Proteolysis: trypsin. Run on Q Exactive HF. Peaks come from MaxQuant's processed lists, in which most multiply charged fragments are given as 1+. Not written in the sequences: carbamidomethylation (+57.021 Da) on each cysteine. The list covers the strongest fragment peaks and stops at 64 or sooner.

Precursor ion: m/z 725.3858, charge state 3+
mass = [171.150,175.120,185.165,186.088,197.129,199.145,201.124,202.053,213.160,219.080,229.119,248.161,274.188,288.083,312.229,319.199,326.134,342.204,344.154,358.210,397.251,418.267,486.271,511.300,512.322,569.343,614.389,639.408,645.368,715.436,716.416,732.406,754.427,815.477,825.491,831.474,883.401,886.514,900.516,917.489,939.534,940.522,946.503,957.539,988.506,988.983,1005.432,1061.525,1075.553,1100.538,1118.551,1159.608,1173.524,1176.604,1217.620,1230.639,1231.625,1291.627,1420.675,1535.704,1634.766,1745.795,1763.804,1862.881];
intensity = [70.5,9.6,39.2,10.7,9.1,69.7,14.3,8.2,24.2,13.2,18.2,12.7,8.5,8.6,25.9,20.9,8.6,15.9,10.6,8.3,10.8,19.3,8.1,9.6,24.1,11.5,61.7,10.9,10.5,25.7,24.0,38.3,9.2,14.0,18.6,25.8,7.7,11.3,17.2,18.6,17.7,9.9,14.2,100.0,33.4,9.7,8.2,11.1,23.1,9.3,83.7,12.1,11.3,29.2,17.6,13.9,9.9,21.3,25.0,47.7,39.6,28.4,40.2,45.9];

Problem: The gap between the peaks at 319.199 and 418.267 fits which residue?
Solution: The gap is 99.068, which matches valine (V), residue mass 99.068.

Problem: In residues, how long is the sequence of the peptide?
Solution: Number of residues: 22.

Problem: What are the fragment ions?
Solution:
201.124	y4-17^2+
248.161	y2
288.083	DDG internal
319.199	y3
418.267	y4
512.322	b5
569.343	b6
614.389	y6
715.436	y7
732.406	b7
825.491	y8-18
831.474	b8
900.516	y9
939.534	y10-18
946.503	b9
957.539	y10
1061.525	b10
1100.538	b11-18
1118.551	b11
1217.620	b12

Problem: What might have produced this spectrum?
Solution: {"KGQVVGYVDDGVGGQTPVVATK": "99%"}

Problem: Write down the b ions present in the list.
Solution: b5, b6, b7, b8, b9, b10, b11 and b12.